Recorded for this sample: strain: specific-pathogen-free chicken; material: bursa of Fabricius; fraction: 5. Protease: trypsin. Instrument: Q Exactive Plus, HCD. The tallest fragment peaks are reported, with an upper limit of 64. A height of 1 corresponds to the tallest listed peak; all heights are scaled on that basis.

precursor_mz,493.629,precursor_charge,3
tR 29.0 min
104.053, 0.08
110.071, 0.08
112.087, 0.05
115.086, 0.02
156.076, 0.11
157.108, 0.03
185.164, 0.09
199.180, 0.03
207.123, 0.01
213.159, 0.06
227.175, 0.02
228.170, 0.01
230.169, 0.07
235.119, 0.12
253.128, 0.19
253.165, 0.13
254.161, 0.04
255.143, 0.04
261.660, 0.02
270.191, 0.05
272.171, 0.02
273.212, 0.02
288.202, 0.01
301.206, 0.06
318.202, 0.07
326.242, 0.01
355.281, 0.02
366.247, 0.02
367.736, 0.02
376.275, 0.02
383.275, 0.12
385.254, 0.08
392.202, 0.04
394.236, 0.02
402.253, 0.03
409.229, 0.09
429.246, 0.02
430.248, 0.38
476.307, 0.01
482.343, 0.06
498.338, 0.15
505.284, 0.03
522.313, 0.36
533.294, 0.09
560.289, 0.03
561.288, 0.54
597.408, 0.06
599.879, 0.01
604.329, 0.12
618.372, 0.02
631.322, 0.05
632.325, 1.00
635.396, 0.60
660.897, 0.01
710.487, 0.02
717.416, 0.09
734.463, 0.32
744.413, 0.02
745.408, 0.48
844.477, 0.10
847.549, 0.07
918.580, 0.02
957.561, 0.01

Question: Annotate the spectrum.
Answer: 632.33 -> b4; 635.40 -> y5; 561.29 -> b3; 745.41 -> b5; 430.25 -> b2; 522.31 -> y4; 734.46 -> y6; 253.13 -> y2; 235.12 -> y2-H2O; 604.33 -> a4; 383.28 -> int. LLR; 156.08 -> y1; 844.48 -> b6; 185.16 -> int. LV-CO; 717.42 -> a5; 409.23 -> y3; 533.29 -> a3; 110.07 -> Imm-H; 104.05 -> Imm-M; 230.17 -> tag ion; 847.55 -> y7; 318.20 -> y5++; 301.21 -> b1; 482.34 -> int. VLLR; 213.16 -> int. LV; 270.19 -> int. LR; 112.09 -> Imm-R-NH3; 254.16 -> int. RP; 392.20 -> y3-NH3; 402.25 -> a2; 199.18 -> int. LL-CO; 505.28 -> y4-NH3; 618.37 -> y5-NH3; 273.21 -> a1; 227.18 -> int. LL; 918.58 -> y8; 367.74 -> y6++; 261.66 -> y4++; 957.56 -> b7; 326.24 -> int. LVL

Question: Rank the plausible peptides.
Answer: [TMT6plex]-AEMALVLLRPH (99%)